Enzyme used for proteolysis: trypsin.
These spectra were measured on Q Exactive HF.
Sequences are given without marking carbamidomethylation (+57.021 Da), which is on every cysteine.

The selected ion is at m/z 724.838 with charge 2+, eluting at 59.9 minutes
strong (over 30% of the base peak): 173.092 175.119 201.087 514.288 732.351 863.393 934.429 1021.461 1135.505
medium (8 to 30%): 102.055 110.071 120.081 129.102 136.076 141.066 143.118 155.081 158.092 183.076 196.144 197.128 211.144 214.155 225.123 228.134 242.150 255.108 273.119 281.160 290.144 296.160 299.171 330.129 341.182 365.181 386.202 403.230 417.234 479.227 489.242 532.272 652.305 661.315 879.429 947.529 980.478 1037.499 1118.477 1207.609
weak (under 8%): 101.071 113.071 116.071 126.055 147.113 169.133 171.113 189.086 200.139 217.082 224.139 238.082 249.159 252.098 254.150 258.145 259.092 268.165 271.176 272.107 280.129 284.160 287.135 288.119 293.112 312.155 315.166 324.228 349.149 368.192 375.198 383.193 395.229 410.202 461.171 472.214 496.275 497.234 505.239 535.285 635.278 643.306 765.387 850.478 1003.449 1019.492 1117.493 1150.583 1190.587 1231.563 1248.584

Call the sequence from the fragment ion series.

Precursor (2+) at m/z 724.838: neutral mass 1447.661 Da.

Reading the y ions from the C-terminus, with water plus a proton (19.018) as the start:
y1 175.119: +156.101 = R
y2 290.144: +115.025 = D
y3 403.230: +113.086 = L/I
y4 532.272: +129.042 = E
y5 661.315: +129.043 = E
y6 732.351: +71.036 = A
y7 863.393: +131.042 = M
y8 934.429: +71.036 = A
y9 1021.461: +87.032 = S
y10 1135.505: +114.044 = N
y11 1248.584: +113.079 = L/I
Remainder from the last y ion to MH+: 200.08 = possibly A + E (order not shown)

Combined: <gap 200.08>LNSAMAEELDR. These steps give only the mass of each gap. L = Leu or Ile.

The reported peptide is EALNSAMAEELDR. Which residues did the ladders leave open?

The gap of 200.08 is EA, calculated 200.080.
Its calculated mass is 1447.661 Da, and the precursor gives 1447.661.

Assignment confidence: almost certain, 99%
Fragment ions:
102.055: a1
158.092: y1-NH3
173.092: a2
175.119: y1
183.076: b2-H2O
200.139: internal-LN-CO
201.087: b2
228.134: internal-LN
259.092: internal-EE
273.119: y2-NH3
290.144: y2
296.160: b3-H2O
299.171: internal-ALN
315.166: internal-LNS
330.129: internal-AEE
386.202: y3-NH3
403.230: y3
410.202: b4-H2O
461.171: internal-MAEE
497.234: b5-H2O
532.272: y4
643.306: y5-H2O
661.315: y5
732.351: y6
863.393: y7
934.429: y8
1003.449: y9-H2O
1021.461: y9
1117.493: y10-H2O
1118.477: y10-NH3
1135.505: y10
1231.563: y11-NH3
1248.584: y11